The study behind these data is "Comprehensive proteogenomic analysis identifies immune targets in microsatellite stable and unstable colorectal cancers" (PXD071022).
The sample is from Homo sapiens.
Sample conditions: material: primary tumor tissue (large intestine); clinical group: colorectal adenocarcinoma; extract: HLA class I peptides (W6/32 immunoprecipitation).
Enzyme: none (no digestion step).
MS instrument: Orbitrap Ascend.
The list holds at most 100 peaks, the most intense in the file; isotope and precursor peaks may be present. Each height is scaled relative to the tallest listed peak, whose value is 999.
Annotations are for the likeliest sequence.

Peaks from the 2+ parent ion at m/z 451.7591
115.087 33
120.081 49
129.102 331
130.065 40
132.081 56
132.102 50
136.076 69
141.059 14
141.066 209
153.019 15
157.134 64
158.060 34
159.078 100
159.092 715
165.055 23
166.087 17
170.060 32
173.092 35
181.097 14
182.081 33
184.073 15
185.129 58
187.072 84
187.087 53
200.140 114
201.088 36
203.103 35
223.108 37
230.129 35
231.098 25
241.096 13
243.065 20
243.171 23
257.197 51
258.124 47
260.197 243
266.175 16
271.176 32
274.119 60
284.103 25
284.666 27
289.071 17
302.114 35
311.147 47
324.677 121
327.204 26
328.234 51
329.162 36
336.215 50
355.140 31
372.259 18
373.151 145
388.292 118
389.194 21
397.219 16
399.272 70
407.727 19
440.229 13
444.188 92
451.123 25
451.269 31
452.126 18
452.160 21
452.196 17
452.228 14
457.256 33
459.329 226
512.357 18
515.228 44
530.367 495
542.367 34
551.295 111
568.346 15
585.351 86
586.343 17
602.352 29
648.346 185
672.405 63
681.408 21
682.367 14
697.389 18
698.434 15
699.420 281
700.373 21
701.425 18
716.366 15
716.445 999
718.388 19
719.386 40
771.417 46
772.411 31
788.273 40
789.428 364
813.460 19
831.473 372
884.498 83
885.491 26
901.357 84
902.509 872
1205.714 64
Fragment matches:
  132.102 y1
  260.197 y2
  388.292 y3
  459.329 y4
  530.367 y5
  716.445 y6
  831.473 y7
  187.072 b2
  373.151 b3
  444.188 b4
  515.228 b5
  771.417 b7
  243.171 y2-NH3
  699.420 y6-NH3
  813.460 y7-H2O
  407.727 y7-NH3++
  355.140 b3-H2O
  159.078 a2
  902.509 prec
  200.140 int. AK
  230.129 int. WA-CO
  257.197 int. KK
  258.124 int. WA
  271.176 int. AAK
  274.119 int. DW-CO
  302.114 int. DW
  328.234 int. AKK
  329.162 int. WAA
  399.272 int. AAKK
  457.256 int. WAAK
  159.092 immonium W
Best hit: ADWAAKKL
P(correct): 0.99
Alternatives: nothing close
Elemental formula: C42H67N11O11
Calculated mass: 901.5022 Da
Explained intensity: 63%
Bond coverage: 7 of 7
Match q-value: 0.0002
Organism: Homo sapiens
Precursor neutral mass: 901.504 Da
Order not shown by the fragments: none